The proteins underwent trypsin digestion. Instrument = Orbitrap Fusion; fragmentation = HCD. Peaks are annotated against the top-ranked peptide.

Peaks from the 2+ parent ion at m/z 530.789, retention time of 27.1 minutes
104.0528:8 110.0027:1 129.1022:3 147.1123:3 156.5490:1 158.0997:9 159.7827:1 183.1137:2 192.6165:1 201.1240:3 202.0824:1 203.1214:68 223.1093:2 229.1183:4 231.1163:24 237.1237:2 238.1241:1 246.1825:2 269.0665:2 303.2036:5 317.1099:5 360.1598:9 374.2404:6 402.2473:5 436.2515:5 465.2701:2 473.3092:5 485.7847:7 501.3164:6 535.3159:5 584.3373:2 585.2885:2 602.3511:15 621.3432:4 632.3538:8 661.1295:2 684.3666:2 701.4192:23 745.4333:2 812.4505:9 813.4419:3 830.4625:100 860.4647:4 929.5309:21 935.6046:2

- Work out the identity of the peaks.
  104.05  imm. M
129.10  y1-H2O
147.11  y1
201.12  int. VE-CO
203.12  a2
229.12  int. VE
231.12  b2
246.18  y2
303.20  y3
360.16  b3
374.24  y4
465.27  y9²⁺
473.31  y5
584.34  y6-H2O
602.35  y6
701.42  y7
812.45  y8-H2O
813.44  y8-NH3
830.46  y8
929.53  y9

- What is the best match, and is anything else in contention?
  1. MVEVEVAGVK (confidence 99%)

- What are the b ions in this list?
  b2 and b3.

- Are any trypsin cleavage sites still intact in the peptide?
  There are none.

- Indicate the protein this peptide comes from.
  BFN domain-containing protein (FEAC_03450, A0A0D8FXH5), residues 1 to 10.